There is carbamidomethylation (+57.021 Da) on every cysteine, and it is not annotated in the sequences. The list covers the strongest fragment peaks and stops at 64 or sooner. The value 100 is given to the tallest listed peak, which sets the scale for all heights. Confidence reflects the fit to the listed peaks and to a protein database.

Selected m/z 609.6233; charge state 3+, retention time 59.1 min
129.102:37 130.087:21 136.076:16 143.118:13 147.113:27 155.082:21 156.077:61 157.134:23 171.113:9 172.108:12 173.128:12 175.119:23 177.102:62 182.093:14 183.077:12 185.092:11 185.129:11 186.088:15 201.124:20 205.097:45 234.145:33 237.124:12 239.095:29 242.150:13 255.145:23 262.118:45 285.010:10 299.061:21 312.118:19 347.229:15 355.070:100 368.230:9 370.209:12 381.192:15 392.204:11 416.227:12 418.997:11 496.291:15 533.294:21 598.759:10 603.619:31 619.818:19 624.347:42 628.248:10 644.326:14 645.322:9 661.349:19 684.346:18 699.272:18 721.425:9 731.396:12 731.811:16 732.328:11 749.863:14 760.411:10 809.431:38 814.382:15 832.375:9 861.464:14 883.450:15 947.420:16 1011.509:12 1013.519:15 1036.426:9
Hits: not identified
Observed mass: 1825.848 Da

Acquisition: The sample was taken from Homo sapiens. The sample: material: aortic valve leaflet; extract: 4 M guanidine hydrochloride extract (core matrisome), deglycosylated. The peptides come from proteins digested with trypsin. Instrument: Q Exactive HF; fragmentation: HCD.